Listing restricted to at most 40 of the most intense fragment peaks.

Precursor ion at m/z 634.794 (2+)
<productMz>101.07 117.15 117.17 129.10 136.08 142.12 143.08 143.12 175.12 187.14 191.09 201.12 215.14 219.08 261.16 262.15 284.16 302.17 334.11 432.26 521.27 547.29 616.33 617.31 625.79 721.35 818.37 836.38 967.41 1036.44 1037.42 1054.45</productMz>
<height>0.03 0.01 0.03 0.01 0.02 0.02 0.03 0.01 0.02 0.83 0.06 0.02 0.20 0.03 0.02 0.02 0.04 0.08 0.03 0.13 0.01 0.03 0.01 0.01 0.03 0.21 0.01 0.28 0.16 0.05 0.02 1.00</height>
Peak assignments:
m/z 175.12: y1 +R
m/z 262.15: y2 +S
m/z 432.26: y4 +GL
m/z 547.29: y5 +D
m/z 721.35: y7 +SS
m/z 836.38: y8 +D
m/z 967.41: y9 +M
m/z 1054.45: y10 +S
m/z 215.14: b2 +TI
m/z 302.17: b3 +S
m/z 818.37: y8-H2O
m/z 1036.44: y10-H2O
m/z 1037.42: y10-NH3
m/z 284.16: b3-H2O
m/z 187.14: a2
m/z 625.79: p-H2O++
m/z 191.09: internal SM-CO
m/z 201.12: internal IS
m/z 219.08: internal SM
m/z 334.11: internal SMD
Proposed sequence: TISMDSSDGLSR (99%)
Formula: C49H85N15O22S
Calculated monoisotopic mass: 1267.5714 Da
Explained intensity: 93%
Backbone bonds with an ion: 8 of 11
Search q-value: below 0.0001
From protein: ATP synthase subunit beta (atpD, F0RER9)
Residues: 58-69
Order not shown by the fragments: T1-I2, G9-L10

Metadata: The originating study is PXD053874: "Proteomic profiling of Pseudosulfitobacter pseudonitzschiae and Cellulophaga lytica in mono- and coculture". Organisms in this study: Cellulophaga lytica and Pseudosulfitobacter pseudonitzschiae. Experimental condition: material: cells from agar colonies; medium: RMAR agar (1.2% agar). Enzymatic digestion was performed using trypsin. Measured on Orbitrap Exploris 480 (HCD).